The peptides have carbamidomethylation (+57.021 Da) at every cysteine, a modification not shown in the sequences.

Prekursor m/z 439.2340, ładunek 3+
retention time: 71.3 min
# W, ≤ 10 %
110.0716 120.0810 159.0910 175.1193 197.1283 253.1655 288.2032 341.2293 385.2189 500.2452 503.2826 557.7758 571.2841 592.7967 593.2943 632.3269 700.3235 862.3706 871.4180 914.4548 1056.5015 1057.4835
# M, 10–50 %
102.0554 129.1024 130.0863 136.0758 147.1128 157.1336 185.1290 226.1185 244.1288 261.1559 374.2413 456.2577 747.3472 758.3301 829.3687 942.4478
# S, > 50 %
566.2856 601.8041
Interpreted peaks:
* 147.1128 = y1
* 261.1559 = y2
* 374.2413 = y3
* 503.2826 = y4
* 632.3269 = y5
* 747.3472 = y6
* 862.3706 = y7
* 566.2856 = y9^2
* 601.8041 = y10^2
* 185.1290 = b2
* 942.4478 = b8
* 129.1024 = y1-18
* 130.0863 = y1-17
* 244.1288 = y2-17
* 557.7758 = y9-17^2
* 592.7967 = y10-18^2
* 593.2943 = y10-17^2
* 157.1336 = a2
* 914.4548 = a8
* 341.2293 = AIR internal
* 385.2189 = IRN(deam) internal
* 456.2577 = AIRN(deam) internal
* 500.2452 = IRN(deam)D internal
* 102.0554 = imm. E
Likeliest peptide: LAIRN(deam)DEELNK, probability 99%
Modified residues: deamidation on N5
Molecular formula: C55H94N16O21
Share of listed intensity explained: 75%
Neutral mass: 1314.680 Da
Stretches of unproven order: I3-R4

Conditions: Organism(s): Homo sapiens. Experimental condition: material: colorectal tissue, microdissected cells (FFPE); clinical group: cancer. Method used for fragmentation: HCD.